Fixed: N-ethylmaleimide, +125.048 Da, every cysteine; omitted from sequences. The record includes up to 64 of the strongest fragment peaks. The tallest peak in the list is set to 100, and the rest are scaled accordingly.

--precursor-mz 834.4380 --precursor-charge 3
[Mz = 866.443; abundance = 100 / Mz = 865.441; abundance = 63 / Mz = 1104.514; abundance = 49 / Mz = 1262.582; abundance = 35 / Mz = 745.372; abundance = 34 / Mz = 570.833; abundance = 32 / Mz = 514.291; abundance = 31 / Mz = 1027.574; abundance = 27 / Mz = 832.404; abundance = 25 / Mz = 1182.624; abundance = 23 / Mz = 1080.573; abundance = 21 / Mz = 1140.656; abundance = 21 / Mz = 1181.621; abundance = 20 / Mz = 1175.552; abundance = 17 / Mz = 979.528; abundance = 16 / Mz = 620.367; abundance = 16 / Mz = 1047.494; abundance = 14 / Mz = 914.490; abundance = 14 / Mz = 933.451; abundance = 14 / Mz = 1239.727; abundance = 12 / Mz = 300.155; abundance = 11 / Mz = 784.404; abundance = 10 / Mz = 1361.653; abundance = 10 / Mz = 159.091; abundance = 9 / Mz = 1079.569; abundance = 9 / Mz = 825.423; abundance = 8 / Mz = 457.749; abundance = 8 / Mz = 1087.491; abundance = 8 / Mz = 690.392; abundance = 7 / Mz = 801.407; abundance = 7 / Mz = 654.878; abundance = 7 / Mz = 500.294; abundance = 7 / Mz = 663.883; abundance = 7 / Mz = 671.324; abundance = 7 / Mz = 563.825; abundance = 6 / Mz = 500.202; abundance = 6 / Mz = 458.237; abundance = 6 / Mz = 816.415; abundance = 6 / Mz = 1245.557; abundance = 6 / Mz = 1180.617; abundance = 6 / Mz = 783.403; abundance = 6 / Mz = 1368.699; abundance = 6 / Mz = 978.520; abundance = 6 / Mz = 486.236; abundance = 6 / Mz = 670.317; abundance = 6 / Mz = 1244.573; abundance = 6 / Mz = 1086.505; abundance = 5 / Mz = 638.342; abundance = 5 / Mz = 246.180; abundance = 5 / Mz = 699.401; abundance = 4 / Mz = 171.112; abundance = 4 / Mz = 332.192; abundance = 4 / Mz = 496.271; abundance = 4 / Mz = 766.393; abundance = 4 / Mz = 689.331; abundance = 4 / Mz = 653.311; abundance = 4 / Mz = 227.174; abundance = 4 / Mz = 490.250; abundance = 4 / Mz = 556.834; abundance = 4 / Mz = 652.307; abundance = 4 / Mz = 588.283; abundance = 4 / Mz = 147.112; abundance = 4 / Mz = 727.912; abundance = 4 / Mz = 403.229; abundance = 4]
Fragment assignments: 147.112: y1, 227.174: int LL, 246.180: y2, 457.749: b8++, 490.250: y4, 496.271: b4, 514.291: b9++, 570.833: b10++, 588.283: y12++, 620.367: b11++, 638.342: b6, 654.878: b12-H2O++, 663.883: b12++, 690.392: b13-H2O++, 699.401: b13++, 727.912: b14++, 745.372: y7, 783.403: b7-H2O, 801.407: b7, 832.404: y8, 914.490: b8, 933.451: y9, 1027.574: b9, 1047.494: y10, 1086.505: y11-H2O, 1087.491: y11-NH3, 1104.514: y11, 1140.656: b10, 1175.552: y12, 1239.727: b11, 1244.573: y13-H2O, 1245.557: y13-NH3, 1262.582: y13, 1361.653: y14
Rank 1: MKHVAAYLLLVSAGNTSPSAEDVK
Posterior probability: 0.99
Mods: none
Monoisotopic mass: 2500.2996 Da
Error: -3.0 ppm
Backbone bonds with an ion: 16 of 23
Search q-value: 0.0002
Likely also present: LGEWTTIPTTYAGGAK [z=2] - 171.112: b2, 300.155: b3, 332.192: y4, 403.229: y5, 486.236: b4, 865.441: y9, 978.520: y10, 1079.569: y11, 1180.617: y12

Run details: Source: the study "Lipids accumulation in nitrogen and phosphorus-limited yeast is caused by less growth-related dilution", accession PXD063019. Species listed for the study: Yarrowia lipolytica and Rhodotorula toruloides. Conditions of this sample: strain: IFO0880; material: cells; method: label-free data-dependent acquisition, Orbitrap Fusion Lumos. The proteins were cleaved with trypsin. The technique used to fragment the peptides was HCD.